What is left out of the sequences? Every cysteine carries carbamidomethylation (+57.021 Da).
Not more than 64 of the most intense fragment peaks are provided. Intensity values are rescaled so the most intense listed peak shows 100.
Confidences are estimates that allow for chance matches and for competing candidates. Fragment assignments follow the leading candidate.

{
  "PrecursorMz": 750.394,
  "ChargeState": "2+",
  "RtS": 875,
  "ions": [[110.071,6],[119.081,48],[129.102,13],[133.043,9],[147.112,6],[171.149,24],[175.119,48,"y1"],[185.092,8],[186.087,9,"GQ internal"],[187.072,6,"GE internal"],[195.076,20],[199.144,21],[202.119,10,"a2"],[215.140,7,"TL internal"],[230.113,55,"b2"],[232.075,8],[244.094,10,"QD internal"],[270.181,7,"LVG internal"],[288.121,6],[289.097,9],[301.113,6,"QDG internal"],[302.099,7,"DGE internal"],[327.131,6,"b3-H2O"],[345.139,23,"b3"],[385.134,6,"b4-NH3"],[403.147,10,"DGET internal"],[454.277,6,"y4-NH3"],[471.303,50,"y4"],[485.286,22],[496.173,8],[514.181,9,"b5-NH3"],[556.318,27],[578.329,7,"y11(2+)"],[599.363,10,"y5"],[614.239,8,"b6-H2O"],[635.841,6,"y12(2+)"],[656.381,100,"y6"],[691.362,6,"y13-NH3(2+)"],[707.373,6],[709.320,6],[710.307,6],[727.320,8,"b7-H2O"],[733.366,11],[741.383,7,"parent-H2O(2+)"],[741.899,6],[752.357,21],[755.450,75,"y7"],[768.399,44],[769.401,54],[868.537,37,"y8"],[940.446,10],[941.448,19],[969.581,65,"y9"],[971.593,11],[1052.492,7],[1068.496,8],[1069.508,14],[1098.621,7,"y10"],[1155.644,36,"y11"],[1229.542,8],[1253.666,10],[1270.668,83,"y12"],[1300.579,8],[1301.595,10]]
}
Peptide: TQDGETLVGQPAKR
Confidence: 99%
PTMs: none
Molecular formula: C62H106N20O23
Theoretical neutral mass: 1498.7740 Da
Matched intensity: 60%
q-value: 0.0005
Precursor neutral mass: 1498.773 Da
Peptide ends: one end was not made by the enzyme

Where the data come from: Sample details: organism: human gut metagenome; material: feces (ex vivo cultured gut microbiota). Enzyme: trypsin. Precursors were fragmented using HCD; instrument: Orbitrap Exploris 480.